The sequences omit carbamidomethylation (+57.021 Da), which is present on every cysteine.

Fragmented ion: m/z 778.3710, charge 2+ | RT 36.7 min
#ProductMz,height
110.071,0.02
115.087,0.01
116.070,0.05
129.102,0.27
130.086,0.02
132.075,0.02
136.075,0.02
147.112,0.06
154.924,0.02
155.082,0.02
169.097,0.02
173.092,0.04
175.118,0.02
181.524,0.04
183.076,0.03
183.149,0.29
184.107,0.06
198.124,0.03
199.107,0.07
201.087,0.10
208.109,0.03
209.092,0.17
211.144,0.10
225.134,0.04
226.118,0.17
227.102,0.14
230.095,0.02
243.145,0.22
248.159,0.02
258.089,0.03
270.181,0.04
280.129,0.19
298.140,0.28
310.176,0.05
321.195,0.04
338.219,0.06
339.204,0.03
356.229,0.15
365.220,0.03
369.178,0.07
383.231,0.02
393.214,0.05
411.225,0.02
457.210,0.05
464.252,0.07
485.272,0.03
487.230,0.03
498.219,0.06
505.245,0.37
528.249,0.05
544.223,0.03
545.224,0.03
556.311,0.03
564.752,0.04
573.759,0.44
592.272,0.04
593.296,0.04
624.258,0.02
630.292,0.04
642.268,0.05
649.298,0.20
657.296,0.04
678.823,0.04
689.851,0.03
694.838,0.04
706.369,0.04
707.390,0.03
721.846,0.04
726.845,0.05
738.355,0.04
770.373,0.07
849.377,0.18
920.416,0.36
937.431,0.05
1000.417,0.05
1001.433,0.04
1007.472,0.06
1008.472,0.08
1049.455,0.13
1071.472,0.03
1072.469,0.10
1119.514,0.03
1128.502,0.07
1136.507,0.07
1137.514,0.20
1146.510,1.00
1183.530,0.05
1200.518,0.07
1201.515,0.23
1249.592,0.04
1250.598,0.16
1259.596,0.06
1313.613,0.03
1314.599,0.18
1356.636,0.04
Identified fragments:
- 129.102: y1-H2O
- 130.086: y1-NH3
- 136.075: Y immonium
- 147.112: y1
- 225.134: b2-H2O
- 226.118: b2-NH3
- 243.145: b2
- 310.176: y2
- 338.219: b3-H2O
- 339.204: b3-NH3
- 356.229: b3
- 393.214: y3-CH4SO
- 457.210: y3
- 464.252: y4-CH4SO
- 485.272: b4
- 528.249: y4
- 556.311: b5
- 593.296: y5-CH4SO
- 657.296: y5
- 770.373: y6
- 1000.417: y8
- 1007.472: y9-CH4SO
- 1071.472: y9
- 1136.507: y10-CH4SO
- 1200.518: y10
- 1249.592: y11-CH4SO
- 1313.613: y11
Rank 1: NKIEADDIEAM(+15.99)YK (90%)
PTMs: oxidation on M11; Monoisotopic mass: 1554.7236 Da; Error: +2.5 ppm; Share of listed intensity explained: 22%; Protein: Ribosomal protein RPL5 (RPL5, A0A125YYH8); Location: 232-244; Organism: Toxoplasma gondii; Residues the ladder does not order: N1-K2
Looks chimeric with: EAPLPEAAEGSPCTK (2+, m/z 778.86): b2 201.087, y2 248.159, b3 298.140, b4 411.225, y4 505.245, y5 592.272, y6 649.298, y8 849.377, y9 920.416, y10 1049.455, y11 1146.510, y12 1259.596

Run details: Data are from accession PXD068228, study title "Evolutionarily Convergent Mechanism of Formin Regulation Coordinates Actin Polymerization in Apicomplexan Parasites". Organism of origin: Toxoplasma gondii ME49. The sample: strain: ME49; extract: in-gel tryptic digest. The peptides result from digestion with trypsin. Tandem mass spectra were obtained on Orbitrap Eclipse.